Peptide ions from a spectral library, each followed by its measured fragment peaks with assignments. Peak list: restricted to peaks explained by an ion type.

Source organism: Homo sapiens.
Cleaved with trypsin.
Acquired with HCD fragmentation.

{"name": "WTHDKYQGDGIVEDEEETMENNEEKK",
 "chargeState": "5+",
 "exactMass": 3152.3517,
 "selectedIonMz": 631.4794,
 "peaks": {"217.082": [37, "int ED-CO"], "227.067": [28, "int ED-H2O"], "241.083": [63, "int EE-H2O"], "245.078": [59, "int ED"], "259.093": [34, "int EE"], "275.210": [33, "y2"], "404.251": [18, "y3"], "511.235": [23, "y8++"], "540.225": [23, "b4"], "561.762": [41, "y9++"], "586.249": [22, "b10-NH3++"], "594.760": [56, "b10++"], "617.279": [17, "y10-H2O++"], "617.776": [18, "y10-NH3++"], "626.286": [22, "y10++"], "642.299": [21, "b11-H2O++"], "642.787": [22, "b11-NH3++"], "647.333": [19, "y5"], "651.301": [52, "b11++"], "681.798": [29, "y11-H2O++"], "690.806": [24, "y11++"], "691.306": [27, "y11++ M+1"], "744.354": [20, "y6-NH3"], "746.328": [20, "y12-H2O++"], "761.383": [66, "y6"], "868.367": [19, "y14-H2O++"], "872.418": [29, "y7-H2O"], "873.409": [27, "y7-NH3"], "877.365": [18, "y14++"], "890.425": [100, "y7"], "959.428": [17, "b7"], "1016.475": [17, "b8"], "1021.463": [67, "y8"], "1122.517": [72, "y9"], "1188.521": [31, "b10"], "1251.561": [20, "y10"], "1301.584": [19, "b11"]}}
Probability correct: 99%